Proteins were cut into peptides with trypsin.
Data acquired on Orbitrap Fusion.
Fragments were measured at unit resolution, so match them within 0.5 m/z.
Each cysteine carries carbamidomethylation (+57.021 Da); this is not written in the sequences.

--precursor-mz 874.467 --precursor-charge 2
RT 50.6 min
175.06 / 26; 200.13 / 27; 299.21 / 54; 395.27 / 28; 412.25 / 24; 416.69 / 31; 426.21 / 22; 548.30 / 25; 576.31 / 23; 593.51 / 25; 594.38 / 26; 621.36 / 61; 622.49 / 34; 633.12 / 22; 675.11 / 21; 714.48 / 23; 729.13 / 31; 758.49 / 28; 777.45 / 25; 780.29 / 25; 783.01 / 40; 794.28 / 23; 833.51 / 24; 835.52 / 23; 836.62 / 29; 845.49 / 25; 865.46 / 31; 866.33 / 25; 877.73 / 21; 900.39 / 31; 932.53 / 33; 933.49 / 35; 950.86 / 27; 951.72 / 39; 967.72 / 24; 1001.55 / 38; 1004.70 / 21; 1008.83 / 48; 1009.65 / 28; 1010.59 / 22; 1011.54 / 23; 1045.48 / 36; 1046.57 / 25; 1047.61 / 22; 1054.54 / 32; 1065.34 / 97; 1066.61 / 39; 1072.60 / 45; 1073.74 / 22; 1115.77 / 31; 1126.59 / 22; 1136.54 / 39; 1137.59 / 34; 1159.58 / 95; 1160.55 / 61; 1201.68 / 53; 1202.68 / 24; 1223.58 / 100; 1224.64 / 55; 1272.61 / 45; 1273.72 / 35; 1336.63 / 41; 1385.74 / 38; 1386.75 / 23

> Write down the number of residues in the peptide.
16 residues long.

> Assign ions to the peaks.
175.06 y1 +R | 548.30 y4 +M[Oxidation]IL | 835.52 y7 +ASE | 1065.34 y9 +TE | 1136.54 y10 +A | 1223.58 y11 +S | 1336.63 y12 +L | 200.13 b2 +QA | 299.21 b3 +V | 412.25 b4 +L | 395.27 b4-NH3 | 594.38 b6-H2O | 1054.54 b11-NH3 | 865.46 precursor-H2O 2+ | 1137.59 y10 M+1 | 1224.64 y11 M+1

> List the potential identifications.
{"QAVLLSATEASEM[Oxidation]ILR": "99%"}

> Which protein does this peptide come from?
T-complex protein 1 subunit beta (CCT2, Q940P8), residues 496 to 511.

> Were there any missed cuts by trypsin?
None were missed.